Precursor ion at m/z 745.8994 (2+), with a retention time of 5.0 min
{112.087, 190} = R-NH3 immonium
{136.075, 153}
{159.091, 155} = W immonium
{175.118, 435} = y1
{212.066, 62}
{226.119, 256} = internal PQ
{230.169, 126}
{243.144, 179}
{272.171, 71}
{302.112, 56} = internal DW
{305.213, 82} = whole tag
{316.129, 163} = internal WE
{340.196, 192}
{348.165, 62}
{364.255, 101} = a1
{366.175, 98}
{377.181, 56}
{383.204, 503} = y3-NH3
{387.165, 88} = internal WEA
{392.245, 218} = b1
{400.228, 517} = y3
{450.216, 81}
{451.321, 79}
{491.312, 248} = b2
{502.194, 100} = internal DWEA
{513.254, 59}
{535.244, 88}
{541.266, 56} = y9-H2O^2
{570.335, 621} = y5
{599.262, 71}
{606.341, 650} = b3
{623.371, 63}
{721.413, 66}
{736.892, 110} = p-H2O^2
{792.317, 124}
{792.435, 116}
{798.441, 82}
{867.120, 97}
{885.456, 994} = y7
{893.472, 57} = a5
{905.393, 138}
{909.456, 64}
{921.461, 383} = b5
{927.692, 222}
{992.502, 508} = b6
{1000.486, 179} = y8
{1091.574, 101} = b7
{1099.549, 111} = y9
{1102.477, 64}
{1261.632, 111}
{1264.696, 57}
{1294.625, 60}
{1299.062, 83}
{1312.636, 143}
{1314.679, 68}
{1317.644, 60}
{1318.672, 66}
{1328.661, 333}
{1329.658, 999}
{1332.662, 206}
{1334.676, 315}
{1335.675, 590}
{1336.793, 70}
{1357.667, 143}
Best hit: (+304.21)-SVDWEAVPQR (99%)
Mods: a TMTpro tag on the N-terminus
Formula: C60[13C]7H104N16[15N]2O20
Calculated monoisotopic mass: 1489.7850 Da
Mass error: -0.5 ppm
Share of listed intensity explained: 55%
Protein match: cAMP-dependent protein kinase catalytic subunit PRKX (PRKX, P51817)
Species: Homo sapiens

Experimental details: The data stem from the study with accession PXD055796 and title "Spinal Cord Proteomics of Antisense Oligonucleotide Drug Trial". The sample comes from Homo sapiens. Sample conditions: run type: fraction series; material: spinal cord tissue; extract: high-pH reversed-phase peptide fraction; fraction: 60. The peptides result from digestion with trypsin. MS instrument: Orbitrap Astral | fragmentation: HCD.